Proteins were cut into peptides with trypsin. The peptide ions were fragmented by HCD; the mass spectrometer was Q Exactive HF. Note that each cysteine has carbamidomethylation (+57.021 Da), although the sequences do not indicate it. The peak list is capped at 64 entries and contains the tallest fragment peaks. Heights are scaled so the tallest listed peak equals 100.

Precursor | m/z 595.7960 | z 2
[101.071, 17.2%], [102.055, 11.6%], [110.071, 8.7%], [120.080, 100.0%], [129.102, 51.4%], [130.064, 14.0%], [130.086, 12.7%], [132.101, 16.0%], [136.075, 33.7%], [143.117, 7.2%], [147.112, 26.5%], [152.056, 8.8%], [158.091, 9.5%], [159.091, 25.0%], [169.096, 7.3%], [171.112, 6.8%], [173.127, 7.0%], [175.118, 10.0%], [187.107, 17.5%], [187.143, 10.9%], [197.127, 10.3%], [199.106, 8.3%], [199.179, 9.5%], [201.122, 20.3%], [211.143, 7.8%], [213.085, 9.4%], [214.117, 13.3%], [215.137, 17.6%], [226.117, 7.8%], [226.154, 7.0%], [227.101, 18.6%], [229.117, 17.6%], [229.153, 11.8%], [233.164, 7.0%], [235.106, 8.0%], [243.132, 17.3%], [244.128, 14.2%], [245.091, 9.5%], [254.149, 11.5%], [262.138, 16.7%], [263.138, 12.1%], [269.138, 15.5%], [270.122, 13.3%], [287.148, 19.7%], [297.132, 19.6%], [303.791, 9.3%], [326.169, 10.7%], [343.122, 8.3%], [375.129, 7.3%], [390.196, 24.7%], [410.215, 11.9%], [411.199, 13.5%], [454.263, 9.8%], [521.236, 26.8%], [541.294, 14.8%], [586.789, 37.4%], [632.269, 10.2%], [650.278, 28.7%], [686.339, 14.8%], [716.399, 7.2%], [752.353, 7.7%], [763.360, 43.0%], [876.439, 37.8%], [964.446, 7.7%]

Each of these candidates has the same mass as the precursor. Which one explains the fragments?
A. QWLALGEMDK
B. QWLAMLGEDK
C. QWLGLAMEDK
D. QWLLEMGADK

It is D, QWLLEMGADK.

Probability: 99%
Fragment annotation:
y1-H2O	129.10
y7	763.36
y8	876.44
prec-H2O^2	586.79
y6	650.28
y5	521.24
y1	147.11
imm W	159.09
y4	390.20
a2	287.15
b2-H2O	297.13
a1	101.07
y2	262.14
y2-H2O	244.13
b3-NH3	411.20
y1-NH3	130.09
b3-H2O	410.22
imm E	102.06
y6-H2O	632.27
int. MGAD	375.13